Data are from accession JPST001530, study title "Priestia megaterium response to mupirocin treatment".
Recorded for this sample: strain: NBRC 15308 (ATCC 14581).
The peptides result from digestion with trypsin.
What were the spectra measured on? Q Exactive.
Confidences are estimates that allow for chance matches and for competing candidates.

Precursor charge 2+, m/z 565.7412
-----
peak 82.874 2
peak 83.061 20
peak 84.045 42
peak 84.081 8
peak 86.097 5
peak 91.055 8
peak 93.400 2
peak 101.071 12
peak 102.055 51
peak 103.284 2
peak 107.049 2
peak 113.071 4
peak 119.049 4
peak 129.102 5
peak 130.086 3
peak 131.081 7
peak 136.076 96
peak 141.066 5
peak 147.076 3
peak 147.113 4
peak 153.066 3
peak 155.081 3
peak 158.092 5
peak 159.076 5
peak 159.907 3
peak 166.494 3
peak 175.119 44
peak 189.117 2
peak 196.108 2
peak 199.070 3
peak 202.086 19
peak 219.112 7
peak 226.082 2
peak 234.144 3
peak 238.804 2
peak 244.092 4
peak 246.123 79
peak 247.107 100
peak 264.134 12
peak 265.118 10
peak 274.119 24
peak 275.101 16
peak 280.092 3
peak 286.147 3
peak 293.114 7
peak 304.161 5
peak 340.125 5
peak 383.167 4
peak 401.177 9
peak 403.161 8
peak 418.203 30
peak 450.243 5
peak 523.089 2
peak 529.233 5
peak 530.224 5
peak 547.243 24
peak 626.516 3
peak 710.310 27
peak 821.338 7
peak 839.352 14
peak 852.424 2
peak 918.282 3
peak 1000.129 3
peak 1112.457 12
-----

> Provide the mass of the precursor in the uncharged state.
Computed: 1129.468 Da. Method: (m/z − 1.00728) × 2.

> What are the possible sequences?
QYEYENER
Estimated probability: 0.99

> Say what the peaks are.
mz,ion
84.045,immonium E-H2O
101.071,a1
102.055,immonium E
136.076,immonium Y
158.092,y1-NH3
175.119,y1
226.082,internal EN-H2O
244.092,internal EN
264.134,a2
265.118,internal YE-CO
274.119,b2-H2O
275.101,b2-NH3
293.114,internal YE
304.161,y2
401.177,y3-NH3
403.161,b3-H2O
418.203,y3
529.233,y4-H2O
530.224,y4-NH3
547.243,y4
710.310,y5
821.338,y6-H2O
839.352,y6

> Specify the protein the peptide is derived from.
Nucleotidyltransferase-like family protein (BG04_2709, A0A0B6ATR7), residues 56 to 63.

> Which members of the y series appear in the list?
y1, y2, y3, y4, y5 and y6.

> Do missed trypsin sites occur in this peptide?
Zero.

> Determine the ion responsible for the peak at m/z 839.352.
That's y6 at m/z 839.352, in other words the last 6 residues (EYENER), charge 1+.